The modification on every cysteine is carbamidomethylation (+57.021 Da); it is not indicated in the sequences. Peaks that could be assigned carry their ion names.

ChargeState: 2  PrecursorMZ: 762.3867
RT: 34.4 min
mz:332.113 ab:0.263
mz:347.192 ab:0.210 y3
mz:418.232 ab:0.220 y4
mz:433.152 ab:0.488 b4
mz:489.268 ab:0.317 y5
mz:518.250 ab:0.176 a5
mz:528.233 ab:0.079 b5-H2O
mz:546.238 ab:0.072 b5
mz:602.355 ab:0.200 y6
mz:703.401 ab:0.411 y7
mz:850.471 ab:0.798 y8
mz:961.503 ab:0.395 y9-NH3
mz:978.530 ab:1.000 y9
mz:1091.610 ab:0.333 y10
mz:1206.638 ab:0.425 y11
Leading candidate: TSEDIQFTIAAAEK - 99%
PTMs: none | Molecular formula: C66H106N16O25 | Precursor error: +4.8 ppm | Share of listed intensity explained: 95% | Precursor neutral mass: 1522.759 Da

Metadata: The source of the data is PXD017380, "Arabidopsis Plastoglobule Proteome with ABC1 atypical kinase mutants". Biological source: Arabidopsis thaliana. Sample details: strain: Col-0; time: 2.5 weeks growth; medium: soil, 16 hour photoperiod. Digest: trypsin. Spectra from Q Exactive.